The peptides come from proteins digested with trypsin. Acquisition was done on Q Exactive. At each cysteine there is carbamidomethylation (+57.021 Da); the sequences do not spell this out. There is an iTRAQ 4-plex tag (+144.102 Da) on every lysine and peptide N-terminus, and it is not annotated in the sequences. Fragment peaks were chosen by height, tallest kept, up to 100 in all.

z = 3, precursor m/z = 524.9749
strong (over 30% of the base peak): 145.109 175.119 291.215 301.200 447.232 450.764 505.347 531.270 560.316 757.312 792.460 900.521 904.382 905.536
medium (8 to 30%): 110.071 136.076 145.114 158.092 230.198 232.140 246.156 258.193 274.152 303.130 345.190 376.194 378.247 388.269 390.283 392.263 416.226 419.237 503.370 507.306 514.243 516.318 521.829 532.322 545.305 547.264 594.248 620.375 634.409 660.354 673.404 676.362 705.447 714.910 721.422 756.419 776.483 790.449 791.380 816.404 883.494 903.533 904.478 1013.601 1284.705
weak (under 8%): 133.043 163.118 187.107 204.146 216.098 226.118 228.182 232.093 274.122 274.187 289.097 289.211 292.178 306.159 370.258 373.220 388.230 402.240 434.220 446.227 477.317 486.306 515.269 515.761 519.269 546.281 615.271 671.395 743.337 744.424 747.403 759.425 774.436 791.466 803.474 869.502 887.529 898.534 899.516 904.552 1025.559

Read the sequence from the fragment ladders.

The neutral mass calculated from the precursor m/z 524.9749 and charge 3+ is 1571.903 Da.

Here is the y series, read from the C-terminus and starting from water plus a proton (19.018):
y1 175.119: +156.101 = R
y2 306.159: +131.040 = M
y3 434.220: +128.061 = Q
y4 531.270: +97.050 = P
y5 803.474: +272.204 = K(+144.10)
y6 900.521: +97.047 = P
y7 1013.601: +113.080 = L/I
Between the last y ion and the whole peptide (MH+): 559.31 = a gap, not read here

From a start of one proton (1.007), the b ions read from the N-terminal end:
b1 232.140: +231.133 = S with the terminal +144.10
b3 376.194: +144.054 = a mass that would fit G + S
b4 447.232: +71.038 = A
b5 560.316: +113.084 = L/I
b6 673.404: +113.088 = L/I

These singly charged ions give only part of the sequence: S[144.054]ALLPKPQMR. Leu and Ile weigh the same, so both are written L.

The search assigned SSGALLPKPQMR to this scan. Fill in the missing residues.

144.054: SG, 144.053 by calculation
Total: 1571.906 Da calculated, 1571.903 Da from the precursor.

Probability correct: 0.99
Ion assignments:
900.521	y6
447.232	b4
450.764	y6++
560.316	b5
145.109	cleaved tag
531.270	y4
175.119	y1
232.140	b1
376.194	b3
419.237	a4
507.306	y7++
673.404	b6
514.243	y4-NH3
532.322	a5
158.092	y1-NH3
883.494	y6-NH3
1013.601	y7
521.829	b8++
803.474	y5
216.098	int. SGA
306.159	y2
204.146	a1
434.220	y3
402.240	y5++
671.395	y11++